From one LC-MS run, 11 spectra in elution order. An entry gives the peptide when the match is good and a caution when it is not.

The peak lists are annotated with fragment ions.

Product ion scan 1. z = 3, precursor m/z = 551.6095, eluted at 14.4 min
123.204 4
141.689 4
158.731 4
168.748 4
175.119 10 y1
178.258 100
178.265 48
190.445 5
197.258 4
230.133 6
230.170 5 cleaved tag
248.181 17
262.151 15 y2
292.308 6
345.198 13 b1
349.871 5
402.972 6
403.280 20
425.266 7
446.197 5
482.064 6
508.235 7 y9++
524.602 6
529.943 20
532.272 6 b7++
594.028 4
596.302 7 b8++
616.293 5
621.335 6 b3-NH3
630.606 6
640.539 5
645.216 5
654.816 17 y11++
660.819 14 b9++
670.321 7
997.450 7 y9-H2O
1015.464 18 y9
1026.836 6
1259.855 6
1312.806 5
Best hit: (+229.16)-DHRPPC(+57.02)AQEASR, probability 0.99

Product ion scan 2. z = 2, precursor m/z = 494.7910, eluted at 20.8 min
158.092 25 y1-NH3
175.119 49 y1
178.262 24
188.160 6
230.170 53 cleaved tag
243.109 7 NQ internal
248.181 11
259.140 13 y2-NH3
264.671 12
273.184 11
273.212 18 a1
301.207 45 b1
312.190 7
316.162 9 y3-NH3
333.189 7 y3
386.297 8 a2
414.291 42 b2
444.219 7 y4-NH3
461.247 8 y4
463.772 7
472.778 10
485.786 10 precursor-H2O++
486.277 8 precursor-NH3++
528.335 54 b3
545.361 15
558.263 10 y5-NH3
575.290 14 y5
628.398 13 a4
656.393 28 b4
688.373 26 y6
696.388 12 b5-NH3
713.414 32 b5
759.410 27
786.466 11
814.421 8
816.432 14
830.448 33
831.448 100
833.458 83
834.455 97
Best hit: (+229.16)-ALNQGTR, probability 0.99

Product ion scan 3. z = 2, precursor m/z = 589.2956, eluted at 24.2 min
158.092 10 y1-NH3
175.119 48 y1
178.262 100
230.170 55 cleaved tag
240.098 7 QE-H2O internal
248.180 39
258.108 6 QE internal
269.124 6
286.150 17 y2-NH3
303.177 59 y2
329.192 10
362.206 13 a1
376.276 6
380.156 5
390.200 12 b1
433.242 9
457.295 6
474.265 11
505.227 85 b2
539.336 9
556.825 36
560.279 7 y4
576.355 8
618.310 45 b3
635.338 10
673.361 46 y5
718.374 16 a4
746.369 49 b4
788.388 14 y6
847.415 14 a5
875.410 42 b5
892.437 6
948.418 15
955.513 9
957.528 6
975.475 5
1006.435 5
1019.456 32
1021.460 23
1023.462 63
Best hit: (+229.16)-C(+57.02)DLQEQR, probability 0.99

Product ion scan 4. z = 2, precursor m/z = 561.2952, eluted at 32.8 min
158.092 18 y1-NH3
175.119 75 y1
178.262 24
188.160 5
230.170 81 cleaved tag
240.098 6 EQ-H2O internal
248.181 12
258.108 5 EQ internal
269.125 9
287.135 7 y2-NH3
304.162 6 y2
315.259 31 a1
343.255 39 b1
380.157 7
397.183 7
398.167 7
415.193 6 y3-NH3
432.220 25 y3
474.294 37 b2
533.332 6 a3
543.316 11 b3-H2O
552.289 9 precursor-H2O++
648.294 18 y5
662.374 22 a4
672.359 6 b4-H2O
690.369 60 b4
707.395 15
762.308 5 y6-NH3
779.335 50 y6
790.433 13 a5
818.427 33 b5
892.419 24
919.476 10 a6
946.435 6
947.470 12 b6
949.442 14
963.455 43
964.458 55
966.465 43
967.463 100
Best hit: (+229.16)-IMSEQER, probability 0.95

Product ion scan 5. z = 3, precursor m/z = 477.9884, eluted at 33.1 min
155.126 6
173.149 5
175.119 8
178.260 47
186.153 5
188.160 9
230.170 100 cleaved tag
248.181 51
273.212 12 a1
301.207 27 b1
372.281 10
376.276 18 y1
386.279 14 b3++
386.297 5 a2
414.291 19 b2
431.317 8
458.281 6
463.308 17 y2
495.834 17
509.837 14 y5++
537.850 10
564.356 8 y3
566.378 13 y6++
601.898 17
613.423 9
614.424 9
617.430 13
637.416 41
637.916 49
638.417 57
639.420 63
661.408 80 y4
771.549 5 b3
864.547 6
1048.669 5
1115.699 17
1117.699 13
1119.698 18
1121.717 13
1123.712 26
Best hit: (+229.16)-AIK(+229.16)PTSK(+229.16), probability 0.99

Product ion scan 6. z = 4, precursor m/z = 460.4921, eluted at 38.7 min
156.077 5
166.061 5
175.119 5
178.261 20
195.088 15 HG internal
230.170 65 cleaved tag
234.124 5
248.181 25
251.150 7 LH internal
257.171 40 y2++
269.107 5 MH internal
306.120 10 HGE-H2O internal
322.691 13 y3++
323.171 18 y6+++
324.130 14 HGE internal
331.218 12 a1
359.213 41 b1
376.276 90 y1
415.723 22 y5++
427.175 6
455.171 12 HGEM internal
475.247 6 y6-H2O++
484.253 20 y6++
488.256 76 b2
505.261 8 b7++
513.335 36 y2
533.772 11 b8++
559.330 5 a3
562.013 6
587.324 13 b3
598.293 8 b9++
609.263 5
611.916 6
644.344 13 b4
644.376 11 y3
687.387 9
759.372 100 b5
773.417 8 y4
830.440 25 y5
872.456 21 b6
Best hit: (+229.16)-EEVGDLHGEMHK(+229.16), probability 0.99

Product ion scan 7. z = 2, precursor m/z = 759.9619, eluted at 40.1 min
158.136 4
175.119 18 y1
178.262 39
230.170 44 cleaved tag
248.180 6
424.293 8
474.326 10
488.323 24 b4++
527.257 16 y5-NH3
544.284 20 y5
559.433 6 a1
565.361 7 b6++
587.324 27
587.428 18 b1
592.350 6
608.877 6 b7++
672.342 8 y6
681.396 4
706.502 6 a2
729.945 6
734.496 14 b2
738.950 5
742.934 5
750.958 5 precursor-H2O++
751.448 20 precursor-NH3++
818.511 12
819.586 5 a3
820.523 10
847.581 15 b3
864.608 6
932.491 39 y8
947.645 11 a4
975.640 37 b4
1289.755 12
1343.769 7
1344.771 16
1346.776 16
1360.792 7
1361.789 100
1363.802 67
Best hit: (+229.16)-K(+229.16)FLQPGSQR, probability 0.99

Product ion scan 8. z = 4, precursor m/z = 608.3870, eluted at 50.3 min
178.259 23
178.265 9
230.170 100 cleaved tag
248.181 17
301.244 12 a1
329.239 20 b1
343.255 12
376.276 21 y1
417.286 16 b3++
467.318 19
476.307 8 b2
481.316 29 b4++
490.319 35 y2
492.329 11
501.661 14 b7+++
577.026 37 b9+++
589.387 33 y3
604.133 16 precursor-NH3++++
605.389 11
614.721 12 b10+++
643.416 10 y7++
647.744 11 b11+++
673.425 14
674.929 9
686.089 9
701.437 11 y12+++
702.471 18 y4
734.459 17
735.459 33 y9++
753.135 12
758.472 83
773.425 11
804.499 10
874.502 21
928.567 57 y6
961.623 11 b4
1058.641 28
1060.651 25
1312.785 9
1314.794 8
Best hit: (+229.16)-VFK(+229.16)QPSK(+229.16)PEIVNK(+229.16), probability 0.99

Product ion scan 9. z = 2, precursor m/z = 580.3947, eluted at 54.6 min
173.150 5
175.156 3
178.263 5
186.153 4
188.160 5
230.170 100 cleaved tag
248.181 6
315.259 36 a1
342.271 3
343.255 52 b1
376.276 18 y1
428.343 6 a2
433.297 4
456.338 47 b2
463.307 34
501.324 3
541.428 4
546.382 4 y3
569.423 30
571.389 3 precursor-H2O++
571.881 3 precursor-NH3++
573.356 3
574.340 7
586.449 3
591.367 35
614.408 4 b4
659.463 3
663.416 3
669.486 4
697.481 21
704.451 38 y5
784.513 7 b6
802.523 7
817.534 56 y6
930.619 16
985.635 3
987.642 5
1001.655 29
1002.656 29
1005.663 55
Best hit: (+229.16)-ILGTGLK(+229.16), probability 0.45 or (+229.16)-ILTGLGK(+229.16), probability 0.10
The evidence is split between these peptides.

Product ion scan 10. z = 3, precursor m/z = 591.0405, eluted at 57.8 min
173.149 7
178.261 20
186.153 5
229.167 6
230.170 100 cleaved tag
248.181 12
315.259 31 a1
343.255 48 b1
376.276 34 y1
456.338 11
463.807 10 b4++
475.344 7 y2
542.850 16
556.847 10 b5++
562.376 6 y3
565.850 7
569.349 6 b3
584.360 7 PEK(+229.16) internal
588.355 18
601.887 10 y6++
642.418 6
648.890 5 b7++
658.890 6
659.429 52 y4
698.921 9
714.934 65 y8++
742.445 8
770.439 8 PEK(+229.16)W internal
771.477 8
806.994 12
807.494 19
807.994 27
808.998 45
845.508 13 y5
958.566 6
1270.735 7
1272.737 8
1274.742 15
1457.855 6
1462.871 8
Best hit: (+229.16)-LPEK(+229.16)WPSVK(+229.16), probability 0.99

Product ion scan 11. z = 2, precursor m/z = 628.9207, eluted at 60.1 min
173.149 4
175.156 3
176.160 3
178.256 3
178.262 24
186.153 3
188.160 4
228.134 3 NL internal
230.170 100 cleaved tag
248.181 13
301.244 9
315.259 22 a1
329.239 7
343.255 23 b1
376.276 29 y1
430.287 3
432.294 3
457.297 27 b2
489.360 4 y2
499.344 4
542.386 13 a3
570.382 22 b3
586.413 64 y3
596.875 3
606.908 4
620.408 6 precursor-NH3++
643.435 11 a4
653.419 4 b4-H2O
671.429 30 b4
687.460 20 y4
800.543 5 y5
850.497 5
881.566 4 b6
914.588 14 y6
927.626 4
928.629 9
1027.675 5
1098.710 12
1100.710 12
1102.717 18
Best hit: (+229.16)-INLTPLK(+229.16), probability 0.99

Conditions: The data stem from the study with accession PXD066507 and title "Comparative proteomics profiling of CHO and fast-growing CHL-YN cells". The sample originates from Cricetulus griseus. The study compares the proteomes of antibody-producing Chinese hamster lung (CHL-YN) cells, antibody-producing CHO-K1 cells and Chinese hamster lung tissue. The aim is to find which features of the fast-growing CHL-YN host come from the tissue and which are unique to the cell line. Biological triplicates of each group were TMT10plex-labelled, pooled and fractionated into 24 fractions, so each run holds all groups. Recorded for this sample: tmt channels: CHO-K1-IgG cells, CHL-YN-IgG cells, lung tissue (triplicates); fraction: 23. Digestion was done with trypsin. Spectra from Orbitrap Fusion Lumos, fragmentation method HCD.